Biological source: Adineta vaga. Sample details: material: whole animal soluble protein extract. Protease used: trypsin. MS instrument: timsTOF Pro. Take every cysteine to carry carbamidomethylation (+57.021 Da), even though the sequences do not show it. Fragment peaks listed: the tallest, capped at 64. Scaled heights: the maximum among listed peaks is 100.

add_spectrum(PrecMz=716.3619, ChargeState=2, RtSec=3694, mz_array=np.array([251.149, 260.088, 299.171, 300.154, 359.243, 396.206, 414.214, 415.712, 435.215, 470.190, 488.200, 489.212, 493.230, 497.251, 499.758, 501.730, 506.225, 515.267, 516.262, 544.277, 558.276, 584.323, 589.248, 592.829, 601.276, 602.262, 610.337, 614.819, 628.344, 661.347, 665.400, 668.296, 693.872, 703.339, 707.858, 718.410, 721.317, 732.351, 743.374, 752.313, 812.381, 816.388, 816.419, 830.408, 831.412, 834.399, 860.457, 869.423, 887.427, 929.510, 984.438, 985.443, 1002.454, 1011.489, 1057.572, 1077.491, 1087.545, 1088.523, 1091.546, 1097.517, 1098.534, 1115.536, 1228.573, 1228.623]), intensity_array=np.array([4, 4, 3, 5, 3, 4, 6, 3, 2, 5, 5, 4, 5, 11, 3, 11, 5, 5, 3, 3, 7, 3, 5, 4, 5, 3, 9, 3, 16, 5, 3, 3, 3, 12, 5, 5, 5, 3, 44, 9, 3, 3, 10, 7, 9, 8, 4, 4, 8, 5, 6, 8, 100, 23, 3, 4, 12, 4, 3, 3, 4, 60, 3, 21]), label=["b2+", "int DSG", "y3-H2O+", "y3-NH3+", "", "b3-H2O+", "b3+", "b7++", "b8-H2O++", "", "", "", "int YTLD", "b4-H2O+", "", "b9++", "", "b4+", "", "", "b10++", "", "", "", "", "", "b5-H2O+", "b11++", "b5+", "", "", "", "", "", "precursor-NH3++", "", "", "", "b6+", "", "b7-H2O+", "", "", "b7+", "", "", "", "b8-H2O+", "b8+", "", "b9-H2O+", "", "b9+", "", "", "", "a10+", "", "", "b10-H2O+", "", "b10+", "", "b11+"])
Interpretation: HLYTLDSGDIINA (firm, 99%)
Molecular formula: C63H98N16O22
Precursor error: +3.6 ppm
Explained intensity: 67%
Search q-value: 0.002
Protein match: Small ribosomal subunit protein RACK1 (BJG266_LOCUS23720, A0A816CL93)
Position in protein: 233-245
Specificity: one end was not made by the enzyme